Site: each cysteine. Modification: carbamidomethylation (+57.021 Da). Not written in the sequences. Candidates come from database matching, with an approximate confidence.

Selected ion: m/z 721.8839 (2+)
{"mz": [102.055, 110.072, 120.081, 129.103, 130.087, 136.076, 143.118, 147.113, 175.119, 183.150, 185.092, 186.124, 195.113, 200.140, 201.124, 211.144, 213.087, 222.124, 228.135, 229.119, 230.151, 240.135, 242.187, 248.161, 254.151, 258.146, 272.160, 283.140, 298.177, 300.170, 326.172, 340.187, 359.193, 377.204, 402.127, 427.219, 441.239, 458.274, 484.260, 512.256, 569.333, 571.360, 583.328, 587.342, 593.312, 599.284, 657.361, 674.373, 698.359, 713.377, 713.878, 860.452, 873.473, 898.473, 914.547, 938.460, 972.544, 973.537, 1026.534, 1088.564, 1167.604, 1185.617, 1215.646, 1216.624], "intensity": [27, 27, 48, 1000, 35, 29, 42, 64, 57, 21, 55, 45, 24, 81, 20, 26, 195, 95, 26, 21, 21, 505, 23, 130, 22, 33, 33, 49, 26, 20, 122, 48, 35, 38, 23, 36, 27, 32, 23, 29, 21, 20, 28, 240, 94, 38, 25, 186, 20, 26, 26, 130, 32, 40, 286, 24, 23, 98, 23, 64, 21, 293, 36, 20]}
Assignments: y1 +K = 147.113; y2 +T = 248.161; y3 +E = 377.204; y5 +PL = 587.342; y6 +S = 674.373; y7 +W = 860.452; y8 +L = 973.537; y9 +D = 1088.564; y10 +P = 1185.617; y10^2 = 593.312; y11^2 +K = 657.361; b2 +EK = 258.146; y1-18 = 129.103; y1-17 = 130.087; y3-18 = 359.193; y5-18 = 569.333; y10-18 = 1167.604; b2-18 = 240.135; a1 = 102.055; a2 = 230.151; int(PL-28) = 183.150; int(SP) = 185.092; int(DL-28) = 201.124; int(PL) = 211.144; int(PD) = 213.087; int(DL) = 229.119; int(SPL) = 298.177; int(LW) = 300.170; int(PDL) = 326.172; int(PLE) = 340.187; int(SPLE) = 427.219; int(PDLWS) = 599.284
Hits:
1) EKPDLWSPLETK	confident, 99%
Calculated monoisotopic mass: 1441.7453 Da
Observed mass: 1441.753 Da
Order not fixed by the main ion series: P8-L9

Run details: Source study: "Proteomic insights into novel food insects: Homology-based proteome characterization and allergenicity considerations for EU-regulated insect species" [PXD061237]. Digestion protease: trypsin. MS used: Q Exactive HF.